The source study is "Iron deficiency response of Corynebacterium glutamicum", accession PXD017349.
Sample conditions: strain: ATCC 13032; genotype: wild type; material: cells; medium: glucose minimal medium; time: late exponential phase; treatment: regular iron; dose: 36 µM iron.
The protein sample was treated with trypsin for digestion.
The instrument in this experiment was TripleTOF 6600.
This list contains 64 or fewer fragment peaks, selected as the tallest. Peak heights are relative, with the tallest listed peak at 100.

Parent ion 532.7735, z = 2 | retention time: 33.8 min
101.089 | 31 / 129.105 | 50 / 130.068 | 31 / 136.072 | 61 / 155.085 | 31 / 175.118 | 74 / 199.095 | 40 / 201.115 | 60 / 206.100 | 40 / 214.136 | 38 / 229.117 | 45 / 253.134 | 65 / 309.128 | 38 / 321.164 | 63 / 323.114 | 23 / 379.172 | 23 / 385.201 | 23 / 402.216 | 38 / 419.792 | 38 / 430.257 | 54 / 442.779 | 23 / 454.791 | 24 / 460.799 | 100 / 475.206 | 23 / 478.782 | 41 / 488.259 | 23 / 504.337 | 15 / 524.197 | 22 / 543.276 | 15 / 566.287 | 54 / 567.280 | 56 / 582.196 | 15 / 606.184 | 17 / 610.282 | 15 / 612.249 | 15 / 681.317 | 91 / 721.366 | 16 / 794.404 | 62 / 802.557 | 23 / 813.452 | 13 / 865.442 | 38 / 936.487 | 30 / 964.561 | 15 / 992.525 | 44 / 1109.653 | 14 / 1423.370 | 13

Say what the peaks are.
175.118 -> y1, 566.287 -> y4, 681.317 -> y5, 794.404 -> y6, 865.442 -> y7, 936.487 -> y8, 253.134 -> b3-H2O, 610.282 -> b6-H2O

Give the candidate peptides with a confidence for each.
QAALDEVYR
P(correct): 99%

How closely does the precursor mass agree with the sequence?
The mass error is +2.5 ppm, as the calculated m/z is 532.7722.

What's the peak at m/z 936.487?
Ion: y8. m/z: 936.487. Corresponds to the last 8 residues (AALDEVYR), charge 1+.

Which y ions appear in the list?
y1, y4, y5, y6, y7 and y8.

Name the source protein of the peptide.
Geranylgeranyl pyrophosphate synthase (Cgl0473, Q8NT37), residues 309 to 317.